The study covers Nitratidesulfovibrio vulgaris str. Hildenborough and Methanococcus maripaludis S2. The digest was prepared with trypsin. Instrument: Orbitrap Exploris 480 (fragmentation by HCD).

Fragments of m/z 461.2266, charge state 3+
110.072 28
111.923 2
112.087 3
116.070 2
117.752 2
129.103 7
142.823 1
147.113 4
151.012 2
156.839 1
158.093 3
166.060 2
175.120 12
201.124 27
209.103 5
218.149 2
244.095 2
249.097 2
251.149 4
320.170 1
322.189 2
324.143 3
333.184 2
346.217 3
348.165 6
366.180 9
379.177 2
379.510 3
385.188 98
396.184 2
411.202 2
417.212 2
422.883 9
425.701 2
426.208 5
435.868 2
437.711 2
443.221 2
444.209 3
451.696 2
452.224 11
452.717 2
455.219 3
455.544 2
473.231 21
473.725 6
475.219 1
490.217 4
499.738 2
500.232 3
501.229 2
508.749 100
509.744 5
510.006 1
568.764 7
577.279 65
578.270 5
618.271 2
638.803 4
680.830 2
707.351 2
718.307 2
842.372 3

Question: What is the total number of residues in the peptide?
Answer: Residues: 12.

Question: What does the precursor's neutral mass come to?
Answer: Neutral mass = 3 × (m/z − 1.00728) = 1380.658 Da.

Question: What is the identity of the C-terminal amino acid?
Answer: Arginine, R.

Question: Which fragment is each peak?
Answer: 110.072 Imm-H; 112.087 Imm-R-17; 158.093 y1-17; 175.120 y1; 201.124 a2; 209.103 internal HA; 244.095 internal EN; 251.149 internal LH; 322.189 internal LHA; 348.165 b3-18; 366.180 b3; 385.188 y10^3; 422.883 y11^3; 437.711 y7^2; 455.219 parent-18^3; 473.231 y8^2; 473.725 b9-18^2; 500.232 y9-17^2; 508.749 y9^2; 568.764 y10-17^2; 577.279 y10^2; 718.307 y6

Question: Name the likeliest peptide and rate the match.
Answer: DLHAARENGNER
Conf.: high, 99%
Alternatives: none close